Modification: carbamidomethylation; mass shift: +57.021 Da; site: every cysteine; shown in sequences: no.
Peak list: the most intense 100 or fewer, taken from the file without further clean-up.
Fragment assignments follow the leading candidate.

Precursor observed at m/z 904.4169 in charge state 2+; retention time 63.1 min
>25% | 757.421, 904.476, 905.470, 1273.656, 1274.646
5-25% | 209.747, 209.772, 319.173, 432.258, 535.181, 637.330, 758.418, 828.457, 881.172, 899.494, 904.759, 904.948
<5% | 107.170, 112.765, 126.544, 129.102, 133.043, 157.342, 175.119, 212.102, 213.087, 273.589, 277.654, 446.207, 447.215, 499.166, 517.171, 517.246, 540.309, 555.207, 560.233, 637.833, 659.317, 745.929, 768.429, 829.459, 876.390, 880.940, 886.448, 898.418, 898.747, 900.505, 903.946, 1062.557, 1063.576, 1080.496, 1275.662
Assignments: [(175.12, "y1"), (319.17, "y3"), (432.26, "y4"), (757.42, "y7"), (828.46, "y8"), (899.49, "y9"), (1062.56, "y10"), (1273.66, "y12"), (637.33, "y12(2+)"), (535.18, "b5"), (213.09, "b2-H2O"), (517.17, "b5-H2O"), (212.10, "int. PN"), (133.04, "imm(C(cam))"), (637.83, "y12(2+) iso1"), (758.42, "y7 iso1"), (829.46, "y8 iso1"), (900.51, "y9 iso1")]
Sequences that fit:
- [Acetyl]-TSCGSPNYAAPEVISGR [99%]
Elemental formula: C75H118N22O28S | Error: -0.8 ppm | Observed mass: 1806.819 Da

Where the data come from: Origin (species): Homo sapiens. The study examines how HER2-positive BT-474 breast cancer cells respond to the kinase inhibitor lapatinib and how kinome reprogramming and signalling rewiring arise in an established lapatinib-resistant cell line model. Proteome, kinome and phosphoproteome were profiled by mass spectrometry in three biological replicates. Recorded for this sample: material: cultured breast cancer cells. The enzyme used for digestion was trypsin. Precursors were fragmented using HCD.